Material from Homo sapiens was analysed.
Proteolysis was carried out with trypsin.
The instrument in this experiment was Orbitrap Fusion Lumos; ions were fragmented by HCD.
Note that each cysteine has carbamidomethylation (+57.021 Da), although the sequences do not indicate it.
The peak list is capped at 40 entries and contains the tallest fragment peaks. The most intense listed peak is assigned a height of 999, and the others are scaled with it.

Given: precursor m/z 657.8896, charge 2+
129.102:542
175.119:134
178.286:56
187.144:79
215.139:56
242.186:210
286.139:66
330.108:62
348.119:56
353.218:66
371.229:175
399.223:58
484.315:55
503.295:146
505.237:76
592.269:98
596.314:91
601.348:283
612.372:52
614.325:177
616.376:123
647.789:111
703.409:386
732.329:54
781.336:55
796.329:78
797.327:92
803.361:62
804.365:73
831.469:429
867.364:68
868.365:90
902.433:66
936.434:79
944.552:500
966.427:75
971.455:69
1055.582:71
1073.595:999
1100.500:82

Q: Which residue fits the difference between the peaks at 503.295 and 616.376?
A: A gap of 113.081 fits leucine or isoleucine (L/I), residue mass 113.084.

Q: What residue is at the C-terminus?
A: Arginine, i.e. R.

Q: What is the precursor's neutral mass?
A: The calculation (m/z − 1.00728) × 2 returns 1313.765 Da.

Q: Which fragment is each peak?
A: {"175.119": "y1 +R", "503.295": "y4 +SLQ", "616.376": "y5 +L", "703.409": "y6 +S", "831.469": "y7 +Q", "944.552": "y8 +L", "1073.595": "y9 +E", "601.348": "y10²⁺ +K", "242.186": "b2 +LK", "371.229": "b3 +E", "484.315": "b4 +L", "612.372": "b5 +Q", "1055.582": "y9-H2O", "353.218": "b3-H2O"}

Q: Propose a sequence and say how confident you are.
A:
* LKELQSLSLQR (99%)

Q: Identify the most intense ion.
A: m/z 1073.595, ion y9, the last 9 residues (ELQSLSLQR), charge 1+.

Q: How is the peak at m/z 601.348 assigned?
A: That peak, m/z 601.348, is y10²⁺: the last 10 residues (KELQSLSLQR), charge 2+.